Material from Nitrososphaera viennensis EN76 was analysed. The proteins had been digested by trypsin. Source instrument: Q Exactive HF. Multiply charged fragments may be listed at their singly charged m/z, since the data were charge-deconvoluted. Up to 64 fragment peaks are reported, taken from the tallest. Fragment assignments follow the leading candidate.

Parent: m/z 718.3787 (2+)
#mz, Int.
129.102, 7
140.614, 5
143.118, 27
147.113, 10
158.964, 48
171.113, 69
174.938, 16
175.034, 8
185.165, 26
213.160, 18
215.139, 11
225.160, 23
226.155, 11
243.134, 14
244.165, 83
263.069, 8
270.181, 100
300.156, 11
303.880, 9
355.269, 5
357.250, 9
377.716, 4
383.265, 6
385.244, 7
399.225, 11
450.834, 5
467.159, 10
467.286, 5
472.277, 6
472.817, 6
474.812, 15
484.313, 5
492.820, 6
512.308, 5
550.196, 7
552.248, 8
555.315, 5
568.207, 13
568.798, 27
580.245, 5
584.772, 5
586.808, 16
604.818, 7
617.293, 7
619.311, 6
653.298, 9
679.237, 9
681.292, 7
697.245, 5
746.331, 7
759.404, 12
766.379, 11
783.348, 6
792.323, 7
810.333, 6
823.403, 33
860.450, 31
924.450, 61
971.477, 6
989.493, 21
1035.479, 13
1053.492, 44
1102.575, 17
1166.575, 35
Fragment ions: 147.113 is y1 +K, 244.165 is y2 +P, 357.250 is y3 +I, 472.277 is y4 +D, 619.311 is y5 +M[+15.9949], 766.379 is y6 +F, 823.403 is y7 +G, 924.450 is y8 +T, 1053.492 is y9 +E, 1166.575 is y10 +L, 171.113 is b2 +GL, 270.181 is b3 +V, 383.265 is b4 +L, 512.308 is b5 +E, 129.102 is y1-H2O, 226.155 is y2-H2O, 555.315 is y5-CH4SO, 759.404 is y7-CH4SO, 860.450 is y8-CH4SO, 989.493 is y9-CH4SO, 1035.479 is y9-H2O, 1102.575 is y10-CH4SO, 143.118 is a2, 355.269 is a4, 484.313 is a5, 185.165 is int. LV-CO, 213.160 is int. LV, 215.139 is int. LE-CO, 243.134 is int. LE, 263.069 is int. M[+15.9949]D, 467.159 is int. GFM[+15.9949]D
Interpretation: GLVLETGFM[+15.9949]DIPK
Confidence in the match: confident
Calculated mass: 1434.7429 Da | Precursor error: -0.0 ppm | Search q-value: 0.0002 | Source protein: Uncharacterized protein (NVIE_029440, A0A060HW07) | Order not shown by the fragments: G1-L2